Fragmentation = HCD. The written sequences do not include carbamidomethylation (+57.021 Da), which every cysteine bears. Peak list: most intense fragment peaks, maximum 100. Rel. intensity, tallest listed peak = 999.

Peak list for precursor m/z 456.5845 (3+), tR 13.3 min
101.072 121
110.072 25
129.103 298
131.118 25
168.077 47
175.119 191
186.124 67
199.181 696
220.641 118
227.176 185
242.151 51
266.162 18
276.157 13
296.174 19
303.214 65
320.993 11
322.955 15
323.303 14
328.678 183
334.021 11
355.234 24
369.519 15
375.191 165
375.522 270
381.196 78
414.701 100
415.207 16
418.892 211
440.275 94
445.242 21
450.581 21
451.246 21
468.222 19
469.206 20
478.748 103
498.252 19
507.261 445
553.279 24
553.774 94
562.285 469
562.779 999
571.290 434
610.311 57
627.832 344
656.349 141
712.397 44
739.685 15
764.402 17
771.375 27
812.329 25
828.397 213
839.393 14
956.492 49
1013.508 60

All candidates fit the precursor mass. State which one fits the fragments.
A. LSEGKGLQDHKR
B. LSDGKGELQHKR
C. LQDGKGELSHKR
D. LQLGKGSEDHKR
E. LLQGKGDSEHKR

Option E: LLQGKGDSEHKR.

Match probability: 99%
Peak identities: 101.07: Imm-Q; 110.07: Imm-H; 175.12: y1; 186.12: int GK; 199.18: a2; 220.64: y3 2+; 227.18: b2; 242.15: int LQ; 266.16: int HK; 276.16: y4-H2O 2+; 303.21: y2; 328.68: y5 2+; 355.23: b3; 381.20: y10 3+; 414.70: y7 2+; 418.89: y11 3+; 440.28: y3; 450.58: prec-H2O 3+; 478.75: y8 2+; 498.25: y9-H2O 2+; 507.26: y9 2+; 562.29: y10-H2O 2+; 562.78: y10-NH3 2+; 571.29: y10 2+; 627.83: y11 2+; 656.35: y5; 712.40: b7; 771.38: y6; 828.40: y7; 956.49: y8; 1013.51: y9